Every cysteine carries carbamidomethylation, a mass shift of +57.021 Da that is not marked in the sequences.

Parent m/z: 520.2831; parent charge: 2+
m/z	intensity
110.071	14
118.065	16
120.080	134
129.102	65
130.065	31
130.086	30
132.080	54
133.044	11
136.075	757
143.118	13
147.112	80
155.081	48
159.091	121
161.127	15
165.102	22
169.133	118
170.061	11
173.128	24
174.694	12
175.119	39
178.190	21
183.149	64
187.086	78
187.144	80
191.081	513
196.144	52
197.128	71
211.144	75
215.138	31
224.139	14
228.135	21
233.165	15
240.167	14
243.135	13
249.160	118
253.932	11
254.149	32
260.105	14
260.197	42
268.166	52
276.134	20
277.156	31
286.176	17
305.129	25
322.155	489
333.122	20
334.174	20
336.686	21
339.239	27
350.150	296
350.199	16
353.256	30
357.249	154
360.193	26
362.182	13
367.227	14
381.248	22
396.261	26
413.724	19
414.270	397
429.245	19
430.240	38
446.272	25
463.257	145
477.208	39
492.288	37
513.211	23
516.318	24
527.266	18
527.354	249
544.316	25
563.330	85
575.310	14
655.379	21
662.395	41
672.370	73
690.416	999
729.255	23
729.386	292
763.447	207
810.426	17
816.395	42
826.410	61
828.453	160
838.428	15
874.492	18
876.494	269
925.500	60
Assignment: YWYLGPLK (99%)
Calculated mass: 1038.5539 Da
Precursor error: -2.1 ppm
Share of listed intensity explained: 59%
Bond coverage: 7 of 7
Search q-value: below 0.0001
From protein: Acylglycerol kinase, mitochondrial (AGK, Q53H12)
Protein positions: 224-231
Fragment ions: y1 147.112, y2 260.197, y3 357.249, y4 414.270, y5 527.354, y6 690.416, y7 876.494, b2 350.150, b3 513.211, y1-H2O 129.102, y1-NH3 130.086, y3-H2O 339.239, y4-H2O 396.261, y7-NH3(2+) 430.240, a2 322.155, internal GP 155.081, internal PL-CO 183.149, internal PL 211.144, internal YL-CO 249.160, internal LGP 268.166, internal YL 277.156, internal YLG 334.174, internal LGPL 381.248, imm(Y) 136.075, imm(W) 159.091

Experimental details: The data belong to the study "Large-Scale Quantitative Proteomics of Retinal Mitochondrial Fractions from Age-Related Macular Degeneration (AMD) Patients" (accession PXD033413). Organism of origin: Homo sapiens. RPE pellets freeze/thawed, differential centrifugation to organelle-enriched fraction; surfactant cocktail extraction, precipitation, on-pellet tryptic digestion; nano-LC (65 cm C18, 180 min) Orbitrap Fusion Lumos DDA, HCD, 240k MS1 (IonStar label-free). The sample: material: retinal pigment epithelium, organelle-enriched fraction; clinical group: no AMD (Minnesota Grading System stage 1). The enzyme used for digestion was trypsin. Acquisition instrument: Orbitrap Fusion Lumos.